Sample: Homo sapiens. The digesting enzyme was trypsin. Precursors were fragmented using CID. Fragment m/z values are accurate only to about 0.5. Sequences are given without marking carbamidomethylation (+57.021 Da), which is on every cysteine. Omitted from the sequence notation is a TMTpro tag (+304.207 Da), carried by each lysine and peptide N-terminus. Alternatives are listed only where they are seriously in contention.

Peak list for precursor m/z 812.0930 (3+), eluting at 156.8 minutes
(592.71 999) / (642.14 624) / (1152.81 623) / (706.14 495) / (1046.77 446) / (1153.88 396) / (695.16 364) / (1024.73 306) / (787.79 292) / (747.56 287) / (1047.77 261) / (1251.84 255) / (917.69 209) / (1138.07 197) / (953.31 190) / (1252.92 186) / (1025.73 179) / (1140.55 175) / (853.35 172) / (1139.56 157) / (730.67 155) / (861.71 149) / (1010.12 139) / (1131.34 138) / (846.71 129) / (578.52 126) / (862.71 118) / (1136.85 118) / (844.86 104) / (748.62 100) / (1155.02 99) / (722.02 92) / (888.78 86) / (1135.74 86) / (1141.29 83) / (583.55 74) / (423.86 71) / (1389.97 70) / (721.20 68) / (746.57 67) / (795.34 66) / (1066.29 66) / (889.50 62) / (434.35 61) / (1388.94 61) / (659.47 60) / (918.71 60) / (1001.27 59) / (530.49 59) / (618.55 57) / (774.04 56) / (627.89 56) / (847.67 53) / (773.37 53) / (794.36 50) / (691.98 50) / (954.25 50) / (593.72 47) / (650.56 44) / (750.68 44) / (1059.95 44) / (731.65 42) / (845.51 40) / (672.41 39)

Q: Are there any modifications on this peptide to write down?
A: None to report.

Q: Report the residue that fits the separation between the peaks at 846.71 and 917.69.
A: They sit 70.98 apart, and that matches alanine (A) (residue mass 71.04).

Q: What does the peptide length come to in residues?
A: 18 amino acid residues.

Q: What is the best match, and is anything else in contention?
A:
#1 ELAEVAEHVQYMAELIER	0.99

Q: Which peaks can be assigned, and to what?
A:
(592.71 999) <b8^2> / (642.14 624) <b9^2> / (1152.81 623) <y9> / (706.14 495) <b10^2> / (1046.77 446) <b7> / (1153.88 396) <y9 13C> / (695.16 364) <y11^2> / (1024.73 306) <y8> / (787.79 292) <b11^2> / (747.56 287) <b4> / (1047.77 261) <b7 13C> / (1251.84 255) <y10> / (917.69 209) <b6> / (1138.07 197) <?> / (953.31 190) <b14^2> / (1252.92 186) <y10 13C> / (1025.73 179) <y8 13C> / (1140.55 175) <?> / (853.35 172) <b12^2> / (1139.56 157) <?> / (730.67 155) <y6> / (861.71 149) <y7> / (1010.12 139) <?> / (1131.34 138) <?> / (846.71 129) <b5> / (578.52 126) <?> / (862.71 118) <?> / (1136.85 118) <?> / (844.86 104) <y14^2> / (748.62 100) <b4 13C> / (1155.02 99) <?> / (722.02 92) <?> / (888.78 86) <b13^2> / (1135.74 86) <y9-17> / (1141.29 83) <?> / (583.55 74) <?> / (423.86 71) <?> / (1389.97 70) <?> / (721.20 68) <?> / (746.57 67) <?> / (795.34 66) <y13^2> / (1066.29 66) <b16^2> / (889.50 62) <?> / (434.35 61) <b1> / (1388.94 61) <y11> / (659.47 60) <y5> / (918.71 60) <b6 13C> / (1001.27 59) <?> / (530.49 59) <y4> / (618.55 57) <b3> / (774.04 56) <?> / (627.89 56) <?> / (847.67 53) <b5 13C> / (773.37 53) <?> / (794.36 50) <?> / (691.98 50) <?> / (954.25 50) <?> / (593.72 47) <?> / (650.56 44) <?> / (750.68 44) <y12-18^2> / (1059.95 44) <?> / (731.65 42) <y6 13C> / (845.51 40) <?> / (672.41 39) <?>

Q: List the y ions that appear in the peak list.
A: y4, y5, y6, y7, y8, y9, y10, y11, y13 and y14.